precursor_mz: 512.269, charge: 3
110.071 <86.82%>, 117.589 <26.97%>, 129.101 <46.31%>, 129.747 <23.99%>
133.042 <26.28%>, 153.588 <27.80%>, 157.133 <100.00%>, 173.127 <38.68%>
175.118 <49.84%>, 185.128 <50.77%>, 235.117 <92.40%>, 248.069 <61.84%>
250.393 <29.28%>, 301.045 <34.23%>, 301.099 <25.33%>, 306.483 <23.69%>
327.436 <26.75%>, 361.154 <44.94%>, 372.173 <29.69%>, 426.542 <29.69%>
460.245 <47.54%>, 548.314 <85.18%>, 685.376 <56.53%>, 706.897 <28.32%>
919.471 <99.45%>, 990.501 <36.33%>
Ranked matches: {"LASC[+57.0215]LAPHHPYLR": "90%"}
PTMs: carbamidomethylation on C4
Formula: C69H107N21O17S
Monoisotopic mass: 1533.7875 Da
Intensity explained: 47%
Cleavages seen: 5 of 12
Order not fixed by the main ion series: L1-A2, S3-A6, P7-H8, P10-L12
What each peak is: y1 = 175.118; y4 = 548.314; y5 = 685.376; y7^2 = 460.245; b2 = 185.128; a2 = 157.133; internal SC[+57.0215]L = 361.154; internal PHH = 372.173; imm. H = 110.071; imm. C(cam) = 133.042

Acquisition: Material from Nitrospira moscoviensis was analysed. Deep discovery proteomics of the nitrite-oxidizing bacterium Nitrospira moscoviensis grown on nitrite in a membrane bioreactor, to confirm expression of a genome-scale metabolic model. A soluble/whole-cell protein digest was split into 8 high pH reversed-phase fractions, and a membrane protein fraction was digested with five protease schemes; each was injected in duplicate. Sample details: run type: fraction series; strain: M-1; genome: NZ_CP011801.1; material: cells; medium: NOB mineral salts medium with nitrite; setting: membrane bioreactor, steady state; extract: soluble protein fraction, high pH reversed-phase fractionated; fraction: high pH fraction 6. Enzyme used for proteolysis: trypsin. Spectra were acquired on Q Exactive.